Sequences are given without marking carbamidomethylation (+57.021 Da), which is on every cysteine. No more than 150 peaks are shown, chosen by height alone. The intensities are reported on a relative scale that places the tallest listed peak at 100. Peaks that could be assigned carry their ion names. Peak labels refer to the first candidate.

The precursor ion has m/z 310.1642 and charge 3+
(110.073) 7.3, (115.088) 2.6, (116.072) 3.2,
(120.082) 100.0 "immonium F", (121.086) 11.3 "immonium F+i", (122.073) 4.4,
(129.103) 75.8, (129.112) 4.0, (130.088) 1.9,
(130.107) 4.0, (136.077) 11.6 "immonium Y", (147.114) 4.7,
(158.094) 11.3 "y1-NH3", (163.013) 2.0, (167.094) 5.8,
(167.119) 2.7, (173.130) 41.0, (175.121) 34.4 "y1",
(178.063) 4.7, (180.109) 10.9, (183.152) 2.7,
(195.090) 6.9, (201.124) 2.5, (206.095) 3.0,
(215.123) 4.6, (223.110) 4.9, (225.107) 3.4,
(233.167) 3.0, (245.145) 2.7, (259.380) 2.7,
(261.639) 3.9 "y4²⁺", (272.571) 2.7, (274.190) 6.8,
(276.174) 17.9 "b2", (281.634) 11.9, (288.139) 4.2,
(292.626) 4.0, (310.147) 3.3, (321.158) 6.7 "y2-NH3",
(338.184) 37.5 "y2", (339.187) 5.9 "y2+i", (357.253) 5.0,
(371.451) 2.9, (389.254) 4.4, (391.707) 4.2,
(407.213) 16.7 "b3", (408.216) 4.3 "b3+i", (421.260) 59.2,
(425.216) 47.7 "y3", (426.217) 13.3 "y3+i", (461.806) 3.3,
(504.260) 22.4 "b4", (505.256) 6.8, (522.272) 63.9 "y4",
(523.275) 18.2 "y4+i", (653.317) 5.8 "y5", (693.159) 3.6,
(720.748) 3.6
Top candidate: FKMPSYR, probability 98%
PTMs: none
Formula: C43H65N11O10S
Intensity explained: 56%
Bond coverage: 5 of 6
Taxon: Homo sapiens
Stretches of unproven order: F1-K2

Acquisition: The biological material was derived from Homo sapiens. Protease for the digest: trypsin. These are HCD spectra.